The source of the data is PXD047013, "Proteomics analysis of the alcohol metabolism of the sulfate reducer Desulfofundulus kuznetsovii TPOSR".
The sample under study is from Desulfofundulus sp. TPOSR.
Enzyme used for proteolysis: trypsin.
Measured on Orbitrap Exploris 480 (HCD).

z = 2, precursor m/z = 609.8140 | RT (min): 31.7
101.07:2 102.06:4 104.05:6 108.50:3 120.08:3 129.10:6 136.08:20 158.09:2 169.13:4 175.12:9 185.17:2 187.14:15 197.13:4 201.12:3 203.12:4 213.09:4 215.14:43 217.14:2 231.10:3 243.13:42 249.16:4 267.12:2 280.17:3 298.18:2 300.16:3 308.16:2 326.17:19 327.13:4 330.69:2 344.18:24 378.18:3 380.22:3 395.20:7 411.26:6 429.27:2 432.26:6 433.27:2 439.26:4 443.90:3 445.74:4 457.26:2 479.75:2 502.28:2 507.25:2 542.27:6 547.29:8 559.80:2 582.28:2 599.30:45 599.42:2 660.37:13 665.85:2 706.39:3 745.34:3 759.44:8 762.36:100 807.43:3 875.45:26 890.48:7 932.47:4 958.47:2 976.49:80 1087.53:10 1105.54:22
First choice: IETIYGFGYR (almost certain)
Calculated mass: 1217.6081 Da | Intensity explained: 77% | Cleavages seen: 8 of 9 | Neutral mass: 1217.613 Da | Stretches of unproven order: G8-Y9
Peak identities: 175.12 is y1 | 395.20 is y3 | 542.27 is y4 | 599.30 is y5 | 762.36 is y6 | 875.45 is y7 | 976.49 is y8 | 1105.54 is y9 | 243.13 is b2 | 344.18 is b3 | 457.26 is b4 | 158.09 is y1-NH3 | 378.18 is y3-NH3 | 582.28 is y5-NH3 | 745.34 is y6-NH3 | 479.75 is y8-H2O^2 | 1087.53 is y9-H2O | 326.17 is b3-H2O | 439.26 is b4-H2O | 215.14 is a2 | 429.27 is a4 | 213.09 is internal-ET-H2O | 231.10 is internal-ET | 507.25 is internal-ETIY | 102.06 is imm(E) | 120.08 is imm(F) | 136.08 is imm(Y)